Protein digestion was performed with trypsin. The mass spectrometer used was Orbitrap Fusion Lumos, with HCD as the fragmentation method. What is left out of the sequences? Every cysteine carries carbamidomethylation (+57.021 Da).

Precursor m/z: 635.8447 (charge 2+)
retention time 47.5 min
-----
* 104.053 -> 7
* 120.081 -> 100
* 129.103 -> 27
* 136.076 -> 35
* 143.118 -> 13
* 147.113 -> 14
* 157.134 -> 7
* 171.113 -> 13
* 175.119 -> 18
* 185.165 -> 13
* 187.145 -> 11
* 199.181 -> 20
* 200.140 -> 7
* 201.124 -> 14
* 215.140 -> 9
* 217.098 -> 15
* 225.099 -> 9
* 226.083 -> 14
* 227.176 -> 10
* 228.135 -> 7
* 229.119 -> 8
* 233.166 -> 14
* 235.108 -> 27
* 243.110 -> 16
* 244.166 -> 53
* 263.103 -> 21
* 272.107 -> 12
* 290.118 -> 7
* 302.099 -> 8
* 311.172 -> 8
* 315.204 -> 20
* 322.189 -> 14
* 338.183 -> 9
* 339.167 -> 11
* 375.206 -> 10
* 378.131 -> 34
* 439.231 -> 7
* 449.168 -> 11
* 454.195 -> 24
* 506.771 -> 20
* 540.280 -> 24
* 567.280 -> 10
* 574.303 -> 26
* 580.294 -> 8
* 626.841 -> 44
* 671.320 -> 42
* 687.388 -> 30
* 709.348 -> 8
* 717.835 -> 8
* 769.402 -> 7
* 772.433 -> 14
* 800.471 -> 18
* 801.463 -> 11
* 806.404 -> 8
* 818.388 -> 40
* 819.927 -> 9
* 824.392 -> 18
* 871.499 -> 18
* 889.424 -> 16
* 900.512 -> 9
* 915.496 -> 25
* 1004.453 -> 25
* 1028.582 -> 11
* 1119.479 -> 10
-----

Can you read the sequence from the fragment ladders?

The precursor m/z of 635.8447 at charge 2+ translates to a neutral mass of 1269.675 Da.

y series | from C-terminus | start H2O + H+ (19.018):
y1 147.113: +128.095 = K
y2 244.166: +97.053 = P
y3 315.204: +71.038 = A
y5 574.303: +259.099 = a gap that fits C(+57.02) + V, or M + Q (order open)
y6 687.388: +113.085 = L/I
y7 800.471: +113.083 = L/I
y8 915.496: +115.025 = D
y9 1028.582: +113.086 = L/I
How far from the last y ion to MH+? 242.10 = a gap that fits N + Q (order open)

Result: (242.10 Da)LDLL(259.099 Da)APK, incomplete where a mass is shown. Read L as L or I.

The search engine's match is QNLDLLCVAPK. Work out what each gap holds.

QN weighs 242.102, for the gap of 242.10.
C(cam)V weighs 259.099, for the gap of 259.099.
Its calculated mass is 1269.675 Da, and the precursor gives 1269.675.

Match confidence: 99%
Peaks accounted for: y1-H2O (129.103), y1 (147.113), b2-H2O (225.099), b2-NH3 (226.083), b2 (243.110), y2 (244.166), y3 (315.204), b3-H2O (338.183), b3-NH3 (339.167), b4-NH3 (454.195), b5-NH3 (567.280), y5 (574.303), parent-H2O^2 (626.841), y6 (687.388), y7 (800.471), y8 (915.496), y9 (1028.582)